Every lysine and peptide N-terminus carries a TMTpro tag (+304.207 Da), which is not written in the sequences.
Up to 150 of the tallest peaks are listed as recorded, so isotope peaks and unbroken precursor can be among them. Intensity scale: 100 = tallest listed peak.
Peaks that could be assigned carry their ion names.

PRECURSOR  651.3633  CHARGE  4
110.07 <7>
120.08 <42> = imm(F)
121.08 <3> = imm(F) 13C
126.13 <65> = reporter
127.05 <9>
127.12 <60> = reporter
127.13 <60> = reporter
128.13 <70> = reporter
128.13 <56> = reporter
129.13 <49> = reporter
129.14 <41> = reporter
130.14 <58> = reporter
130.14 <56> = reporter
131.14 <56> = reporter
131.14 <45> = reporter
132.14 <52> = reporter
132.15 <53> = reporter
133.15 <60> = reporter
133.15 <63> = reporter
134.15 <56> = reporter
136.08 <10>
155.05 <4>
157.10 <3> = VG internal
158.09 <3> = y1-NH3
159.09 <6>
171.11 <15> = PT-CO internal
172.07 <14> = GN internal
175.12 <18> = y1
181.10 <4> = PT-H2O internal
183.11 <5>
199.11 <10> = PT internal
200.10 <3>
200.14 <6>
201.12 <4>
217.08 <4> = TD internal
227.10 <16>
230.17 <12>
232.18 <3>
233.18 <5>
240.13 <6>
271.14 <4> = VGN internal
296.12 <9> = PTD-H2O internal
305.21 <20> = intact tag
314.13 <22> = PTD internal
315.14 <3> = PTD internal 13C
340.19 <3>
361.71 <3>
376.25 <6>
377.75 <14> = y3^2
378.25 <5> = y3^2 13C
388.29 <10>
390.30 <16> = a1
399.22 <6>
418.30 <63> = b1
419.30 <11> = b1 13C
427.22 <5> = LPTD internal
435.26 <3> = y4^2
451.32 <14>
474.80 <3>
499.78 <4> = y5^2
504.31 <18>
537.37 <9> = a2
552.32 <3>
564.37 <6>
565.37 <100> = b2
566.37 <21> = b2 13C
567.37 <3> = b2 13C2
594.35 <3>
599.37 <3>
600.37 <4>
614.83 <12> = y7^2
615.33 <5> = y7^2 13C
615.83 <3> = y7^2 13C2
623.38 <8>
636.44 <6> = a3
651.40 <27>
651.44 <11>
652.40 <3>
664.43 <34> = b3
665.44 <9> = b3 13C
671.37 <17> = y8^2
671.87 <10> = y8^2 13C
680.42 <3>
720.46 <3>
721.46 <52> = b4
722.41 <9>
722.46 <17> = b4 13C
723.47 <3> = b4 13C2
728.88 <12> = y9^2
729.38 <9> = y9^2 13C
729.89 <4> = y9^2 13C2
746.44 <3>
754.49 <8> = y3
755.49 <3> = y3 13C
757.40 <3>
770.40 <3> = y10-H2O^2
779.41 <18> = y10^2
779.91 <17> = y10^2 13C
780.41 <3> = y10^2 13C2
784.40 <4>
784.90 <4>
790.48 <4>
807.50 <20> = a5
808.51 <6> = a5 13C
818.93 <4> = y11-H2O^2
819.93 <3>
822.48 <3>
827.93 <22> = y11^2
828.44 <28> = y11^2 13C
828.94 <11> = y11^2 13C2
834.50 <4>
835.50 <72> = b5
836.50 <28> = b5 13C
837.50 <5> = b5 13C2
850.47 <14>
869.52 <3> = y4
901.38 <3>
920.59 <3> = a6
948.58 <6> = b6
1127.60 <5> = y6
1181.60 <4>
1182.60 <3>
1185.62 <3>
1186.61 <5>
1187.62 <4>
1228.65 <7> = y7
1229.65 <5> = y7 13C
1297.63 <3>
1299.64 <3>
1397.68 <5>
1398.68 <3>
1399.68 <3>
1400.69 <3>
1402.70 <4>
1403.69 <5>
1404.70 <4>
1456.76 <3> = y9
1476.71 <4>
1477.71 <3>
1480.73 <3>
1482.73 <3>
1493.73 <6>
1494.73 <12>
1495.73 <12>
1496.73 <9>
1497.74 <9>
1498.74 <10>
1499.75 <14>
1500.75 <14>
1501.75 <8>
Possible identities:
* LFVGNLPTDITEEDFKR (99%)
PTMs: only the fixed ones; Elemental formula: C106[13C]14H190N24[15N]4O35; Theoretical neutral mass: 2601.4299 Da; Precursor mass error: -2.2 ppm; Bonds covered: 15 of 16; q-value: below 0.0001; Protein: Paraspeckle component 1 (PSPC1, Q8WXF1); Residues: 84-100; Neutral mass: 2601.424 Da; Residues whose order the peaks leave open: F15-K16

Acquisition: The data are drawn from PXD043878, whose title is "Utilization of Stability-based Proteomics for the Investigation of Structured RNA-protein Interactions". Species: Homo sapiens. Experimental condition: strain: LNCaP; material: nuclear lysate. Peptides were generated by digestion with trypsin. The peptide ions were fragmented by HCD; the mass spectrometer was Orbitrap Exploris 480.